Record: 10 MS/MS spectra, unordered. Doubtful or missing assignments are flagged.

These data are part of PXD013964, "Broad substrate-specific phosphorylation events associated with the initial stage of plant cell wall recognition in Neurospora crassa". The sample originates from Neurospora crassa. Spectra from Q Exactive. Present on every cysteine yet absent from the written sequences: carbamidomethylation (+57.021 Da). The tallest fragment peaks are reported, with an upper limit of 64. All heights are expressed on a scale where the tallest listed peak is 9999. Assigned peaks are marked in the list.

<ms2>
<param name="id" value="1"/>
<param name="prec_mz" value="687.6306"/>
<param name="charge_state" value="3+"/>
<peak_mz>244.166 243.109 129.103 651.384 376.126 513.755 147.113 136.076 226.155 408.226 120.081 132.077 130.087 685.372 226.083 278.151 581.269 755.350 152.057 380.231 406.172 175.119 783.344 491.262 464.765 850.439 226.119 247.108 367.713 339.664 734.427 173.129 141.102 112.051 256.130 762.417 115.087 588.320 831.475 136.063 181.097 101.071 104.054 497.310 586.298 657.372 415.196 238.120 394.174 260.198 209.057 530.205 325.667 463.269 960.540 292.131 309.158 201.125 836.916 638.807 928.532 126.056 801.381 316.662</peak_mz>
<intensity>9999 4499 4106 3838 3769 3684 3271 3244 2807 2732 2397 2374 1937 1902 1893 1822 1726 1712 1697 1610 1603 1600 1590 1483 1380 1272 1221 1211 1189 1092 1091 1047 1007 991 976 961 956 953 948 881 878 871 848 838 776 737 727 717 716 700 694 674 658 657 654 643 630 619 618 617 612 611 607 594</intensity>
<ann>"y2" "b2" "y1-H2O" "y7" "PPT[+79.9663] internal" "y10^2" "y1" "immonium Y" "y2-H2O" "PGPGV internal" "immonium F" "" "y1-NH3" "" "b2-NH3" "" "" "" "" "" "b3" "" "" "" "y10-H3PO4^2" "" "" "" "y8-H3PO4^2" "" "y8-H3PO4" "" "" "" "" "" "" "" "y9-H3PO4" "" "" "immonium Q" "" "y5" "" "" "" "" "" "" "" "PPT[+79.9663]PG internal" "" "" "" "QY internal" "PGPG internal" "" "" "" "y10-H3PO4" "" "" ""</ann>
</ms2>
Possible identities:
- NQYTFDS[+79.9663]VPPT[+79.9663]PGPGVPK 0.85
- NQYT[+79.9663]FDSVPPT[+79.9663]PGPGVPK 0.15
Too few site-determining ions to place the modification firmly.

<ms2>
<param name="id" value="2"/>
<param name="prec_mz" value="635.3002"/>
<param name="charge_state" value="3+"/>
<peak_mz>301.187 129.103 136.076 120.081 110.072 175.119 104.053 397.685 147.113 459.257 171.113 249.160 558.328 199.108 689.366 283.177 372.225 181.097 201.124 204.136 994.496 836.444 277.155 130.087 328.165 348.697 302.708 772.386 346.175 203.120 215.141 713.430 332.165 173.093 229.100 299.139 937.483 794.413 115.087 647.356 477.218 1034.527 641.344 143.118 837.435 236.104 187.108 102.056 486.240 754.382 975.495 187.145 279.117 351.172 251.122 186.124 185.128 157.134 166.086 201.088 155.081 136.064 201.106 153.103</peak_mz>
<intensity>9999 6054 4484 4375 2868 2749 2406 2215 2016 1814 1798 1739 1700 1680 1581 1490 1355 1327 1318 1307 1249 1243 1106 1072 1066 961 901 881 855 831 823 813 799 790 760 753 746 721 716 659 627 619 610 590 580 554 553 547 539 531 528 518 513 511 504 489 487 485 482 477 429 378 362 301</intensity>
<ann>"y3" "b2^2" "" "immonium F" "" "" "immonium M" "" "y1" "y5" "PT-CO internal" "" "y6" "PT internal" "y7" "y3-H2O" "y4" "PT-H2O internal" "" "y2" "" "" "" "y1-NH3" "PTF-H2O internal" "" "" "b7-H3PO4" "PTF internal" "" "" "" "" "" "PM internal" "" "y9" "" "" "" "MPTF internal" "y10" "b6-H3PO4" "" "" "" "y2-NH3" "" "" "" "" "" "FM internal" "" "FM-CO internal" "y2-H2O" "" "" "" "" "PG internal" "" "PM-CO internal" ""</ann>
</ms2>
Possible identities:
- KKSS[+79.9663]PMMPTFMVSAPGK 0.80
- KKS[+79.9663]SPMMPTFMVSAPGK 0.20
Too few site-determining ions to place the modification firmly.

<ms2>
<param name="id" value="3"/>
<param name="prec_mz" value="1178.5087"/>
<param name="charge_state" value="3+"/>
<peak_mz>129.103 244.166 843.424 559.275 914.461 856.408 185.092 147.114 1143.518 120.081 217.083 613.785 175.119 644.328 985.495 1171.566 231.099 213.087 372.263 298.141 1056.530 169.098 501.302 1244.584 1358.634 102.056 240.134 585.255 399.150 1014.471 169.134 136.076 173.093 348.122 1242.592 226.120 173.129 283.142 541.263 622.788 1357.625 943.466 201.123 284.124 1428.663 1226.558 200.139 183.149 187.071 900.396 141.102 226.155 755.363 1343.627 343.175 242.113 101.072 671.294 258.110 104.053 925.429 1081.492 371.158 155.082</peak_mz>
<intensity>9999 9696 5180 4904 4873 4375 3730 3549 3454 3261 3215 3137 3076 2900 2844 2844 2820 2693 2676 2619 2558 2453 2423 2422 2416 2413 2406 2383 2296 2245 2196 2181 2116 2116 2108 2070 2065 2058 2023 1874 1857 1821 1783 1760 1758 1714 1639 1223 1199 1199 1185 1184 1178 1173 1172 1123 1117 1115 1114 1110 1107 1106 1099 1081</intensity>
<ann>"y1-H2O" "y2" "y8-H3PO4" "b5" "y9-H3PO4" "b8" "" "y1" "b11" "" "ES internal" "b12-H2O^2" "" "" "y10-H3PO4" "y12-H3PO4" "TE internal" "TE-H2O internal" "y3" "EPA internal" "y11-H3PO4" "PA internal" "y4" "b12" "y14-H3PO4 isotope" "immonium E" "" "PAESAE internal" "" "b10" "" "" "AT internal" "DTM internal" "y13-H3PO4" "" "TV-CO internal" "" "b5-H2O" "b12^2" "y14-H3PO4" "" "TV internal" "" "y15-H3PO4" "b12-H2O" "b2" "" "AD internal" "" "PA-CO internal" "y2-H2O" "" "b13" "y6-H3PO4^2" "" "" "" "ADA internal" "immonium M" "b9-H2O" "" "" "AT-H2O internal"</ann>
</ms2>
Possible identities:
- KATEEPAESAETVDTMDTTADADAAAASS[+79.9663]DEKPK 0.55
- KATEEPAESAETVDTMDTTADADAAAAS[+79.9663]SDEKPK 0.45
Too few site-determining ions to place the modification firmly.

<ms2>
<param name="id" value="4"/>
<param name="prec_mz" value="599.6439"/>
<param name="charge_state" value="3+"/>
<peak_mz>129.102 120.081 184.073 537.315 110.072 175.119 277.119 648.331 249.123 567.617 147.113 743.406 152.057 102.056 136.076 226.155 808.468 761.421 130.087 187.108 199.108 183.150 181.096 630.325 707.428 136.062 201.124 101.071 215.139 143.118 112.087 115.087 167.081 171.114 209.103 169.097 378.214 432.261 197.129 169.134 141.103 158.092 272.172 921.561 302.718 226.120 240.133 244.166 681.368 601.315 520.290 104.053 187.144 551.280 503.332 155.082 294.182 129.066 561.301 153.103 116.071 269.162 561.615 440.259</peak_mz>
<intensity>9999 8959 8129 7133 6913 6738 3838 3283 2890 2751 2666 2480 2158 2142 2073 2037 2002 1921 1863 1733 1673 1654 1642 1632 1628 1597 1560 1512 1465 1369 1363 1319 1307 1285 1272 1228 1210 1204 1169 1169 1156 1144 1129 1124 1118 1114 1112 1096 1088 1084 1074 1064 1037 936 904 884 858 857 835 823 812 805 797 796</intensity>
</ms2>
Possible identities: not identified

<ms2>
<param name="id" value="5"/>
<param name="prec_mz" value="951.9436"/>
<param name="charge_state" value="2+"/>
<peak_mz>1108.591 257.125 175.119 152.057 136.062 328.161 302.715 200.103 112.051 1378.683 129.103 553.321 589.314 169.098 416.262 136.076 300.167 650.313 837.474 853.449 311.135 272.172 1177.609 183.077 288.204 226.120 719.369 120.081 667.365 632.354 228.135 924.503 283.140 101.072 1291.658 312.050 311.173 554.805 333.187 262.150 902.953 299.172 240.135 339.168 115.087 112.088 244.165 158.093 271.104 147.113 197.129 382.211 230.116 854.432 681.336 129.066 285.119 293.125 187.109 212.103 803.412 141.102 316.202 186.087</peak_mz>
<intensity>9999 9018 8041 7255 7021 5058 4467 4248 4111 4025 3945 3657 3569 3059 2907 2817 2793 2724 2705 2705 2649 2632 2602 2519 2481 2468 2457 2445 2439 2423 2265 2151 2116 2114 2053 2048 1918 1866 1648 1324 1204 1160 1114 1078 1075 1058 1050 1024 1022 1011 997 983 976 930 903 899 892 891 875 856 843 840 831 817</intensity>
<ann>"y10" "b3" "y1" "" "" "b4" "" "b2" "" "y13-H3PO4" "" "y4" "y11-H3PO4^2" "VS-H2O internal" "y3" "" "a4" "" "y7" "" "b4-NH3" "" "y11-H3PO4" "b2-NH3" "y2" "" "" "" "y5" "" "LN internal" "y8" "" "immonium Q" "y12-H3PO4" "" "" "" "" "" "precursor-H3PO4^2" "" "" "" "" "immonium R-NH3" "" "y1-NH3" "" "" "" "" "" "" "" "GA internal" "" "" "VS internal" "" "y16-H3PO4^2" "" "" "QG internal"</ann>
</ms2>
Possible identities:
- AQGAVSNS[+79.9663]PSSGLNHQLR 0.99

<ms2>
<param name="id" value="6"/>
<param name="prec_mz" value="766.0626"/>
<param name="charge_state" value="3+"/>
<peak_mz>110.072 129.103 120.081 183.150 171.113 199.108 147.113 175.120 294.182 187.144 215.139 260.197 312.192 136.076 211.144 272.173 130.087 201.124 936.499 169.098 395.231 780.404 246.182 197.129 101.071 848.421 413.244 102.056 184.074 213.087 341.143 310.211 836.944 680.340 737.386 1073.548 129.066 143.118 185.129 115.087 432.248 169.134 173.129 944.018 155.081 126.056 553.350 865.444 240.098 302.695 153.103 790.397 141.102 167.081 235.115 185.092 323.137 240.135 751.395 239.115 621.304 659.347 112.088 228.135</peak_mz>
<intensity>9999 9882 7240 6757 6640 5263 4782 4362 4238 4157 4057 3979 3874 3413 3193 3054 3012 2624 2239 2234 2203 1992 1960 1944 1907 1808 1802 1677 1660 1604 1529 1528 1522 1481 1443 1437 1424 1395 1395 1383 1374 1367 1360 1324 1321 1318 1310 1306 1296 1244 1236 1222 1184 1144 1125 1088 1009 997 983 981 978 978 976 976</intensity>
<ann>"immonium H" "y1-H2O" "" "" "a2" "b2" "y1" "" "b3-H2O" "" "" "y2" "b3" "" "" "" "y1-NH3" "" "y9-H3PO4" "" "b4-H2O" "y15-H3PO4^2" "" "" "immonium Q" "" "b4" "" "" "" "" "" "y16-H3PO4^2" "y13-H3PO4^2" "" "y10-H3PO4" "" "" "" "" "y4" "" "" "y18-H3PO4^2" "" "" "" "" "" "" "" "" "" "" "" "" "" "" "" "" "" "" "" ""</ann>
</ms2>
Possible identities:
- TPITLLSLGTQHANIS[+79.9663]HGDLK 0.99

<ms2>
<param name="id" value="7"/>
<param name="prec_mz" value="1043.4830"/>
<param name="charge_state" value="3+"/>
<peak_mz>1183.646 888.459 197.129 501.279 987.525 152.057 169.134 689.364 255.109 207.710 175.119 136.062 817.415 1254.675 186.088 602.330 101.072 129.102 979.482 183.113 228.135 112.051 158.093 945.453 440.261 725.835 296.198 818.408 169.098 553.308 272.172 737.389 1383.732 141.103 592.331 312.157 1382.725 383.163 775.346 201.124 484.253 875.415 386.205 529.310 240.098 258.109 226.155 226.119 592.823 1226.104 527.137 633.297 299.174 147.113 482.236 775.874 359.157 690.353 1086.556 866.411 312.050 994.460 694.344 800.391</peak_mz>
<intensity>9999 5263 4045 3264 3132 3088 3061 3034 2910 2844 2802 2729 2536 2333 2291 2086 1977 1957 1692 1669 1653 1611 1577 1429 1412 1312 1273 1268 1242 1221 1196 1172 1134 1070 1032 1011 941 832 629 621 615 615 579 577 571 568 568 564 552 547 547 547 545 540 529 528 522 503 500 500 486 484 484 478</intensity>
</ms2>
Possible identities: unassigned

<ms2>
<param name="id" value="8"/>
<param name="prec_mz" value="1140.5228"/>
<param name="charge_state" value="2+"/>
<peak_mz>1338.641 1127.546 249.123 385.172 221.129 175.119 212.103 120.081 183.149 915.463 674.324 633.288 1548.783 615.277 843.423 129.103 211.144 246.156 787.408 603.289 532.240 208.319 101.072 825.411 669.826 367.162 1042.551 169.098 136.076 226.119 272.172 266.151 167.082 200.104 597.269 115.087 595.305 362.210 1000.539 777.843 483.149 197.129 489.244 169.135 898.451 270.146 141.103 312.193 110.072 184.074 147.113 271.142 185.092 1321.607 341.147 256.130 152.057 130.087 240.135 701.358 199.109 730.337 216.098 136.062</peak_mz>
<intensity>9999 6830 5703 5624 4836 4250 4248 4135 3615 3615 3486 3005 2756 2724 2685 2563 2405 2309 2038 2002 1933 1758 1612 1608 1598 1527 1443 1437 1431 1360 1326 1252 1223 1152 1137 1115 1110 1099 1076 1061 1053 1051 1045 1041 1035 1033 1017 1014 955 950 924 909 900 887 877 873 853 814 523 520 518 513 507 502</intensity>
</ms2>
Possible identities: unknown

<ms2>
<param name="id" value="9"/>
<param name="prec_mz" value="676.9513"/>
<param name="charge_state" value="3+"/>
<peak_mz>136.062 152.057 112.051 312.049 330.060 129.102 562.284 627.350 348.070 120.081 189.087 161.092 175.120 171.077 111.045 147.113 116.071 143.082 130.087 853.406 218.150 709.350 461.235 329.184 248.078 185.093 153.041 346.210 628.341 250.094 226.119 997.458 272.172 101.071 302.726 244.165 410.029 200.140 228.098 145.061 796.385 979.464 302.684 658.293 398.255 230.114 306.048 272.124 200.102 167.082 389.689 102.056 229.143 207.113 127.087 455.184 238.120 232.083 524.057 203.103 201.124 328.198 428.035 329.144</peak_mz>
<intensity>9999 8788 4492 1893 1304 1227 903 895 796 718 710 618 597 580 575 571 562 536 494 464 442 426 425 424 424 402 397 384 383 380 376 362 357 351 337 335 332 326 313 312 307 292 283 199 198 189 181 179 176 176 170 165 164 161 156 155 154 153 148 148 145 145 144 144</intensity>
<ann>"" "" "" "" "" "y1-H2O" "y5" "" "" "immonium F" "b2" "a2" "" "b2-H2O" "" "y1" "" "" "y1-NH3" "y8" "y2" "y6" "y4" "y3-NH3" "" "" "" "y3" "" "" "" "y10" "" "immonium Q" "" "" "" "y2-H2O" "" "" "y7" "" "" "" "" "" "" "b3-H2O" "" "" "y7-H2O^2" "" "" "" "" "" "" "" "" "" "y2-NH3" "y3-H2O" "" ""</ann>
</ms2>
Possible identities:
- STTTGS[+79.9663]TSGTAGSGSFTDQAK 0.20
- STTTGSTSGT[+79.9663]AGSGSFTDQAK 0.15
- STTTGSTS[+79.9663]GTAGSGSFTDQAK 0.15
- STTTGST[+79.9663]SGTAGSGSFTDQAK 0.10
Too few site-determining ions to place the modification firmly.

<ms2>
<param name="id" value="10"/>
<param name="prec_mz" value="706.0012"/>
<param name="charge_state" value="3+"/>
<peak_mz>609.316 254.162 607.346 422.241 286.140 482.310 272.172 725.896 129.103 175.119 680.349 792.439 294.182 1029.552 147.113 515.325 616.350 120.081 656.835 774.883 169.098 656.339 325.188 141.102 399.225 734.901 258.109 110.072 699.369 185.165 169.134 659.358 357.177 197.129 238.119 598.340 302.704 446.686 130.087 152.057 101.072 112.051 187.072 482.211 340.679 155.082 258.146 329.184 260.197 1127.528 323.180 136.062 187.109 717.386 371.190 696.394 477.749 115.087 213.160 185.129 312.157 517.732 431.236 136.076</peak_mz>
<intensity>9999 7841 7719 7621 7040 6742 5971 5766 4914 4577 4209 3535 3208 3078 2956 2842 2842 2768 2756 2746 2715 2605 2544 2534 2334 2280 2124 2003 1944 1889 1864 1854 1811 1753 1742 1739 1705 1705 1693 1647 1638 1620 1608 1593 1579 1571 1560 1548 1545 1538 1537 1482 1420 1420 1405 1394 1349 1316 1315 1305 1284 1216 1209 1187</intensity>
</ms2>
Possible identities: none found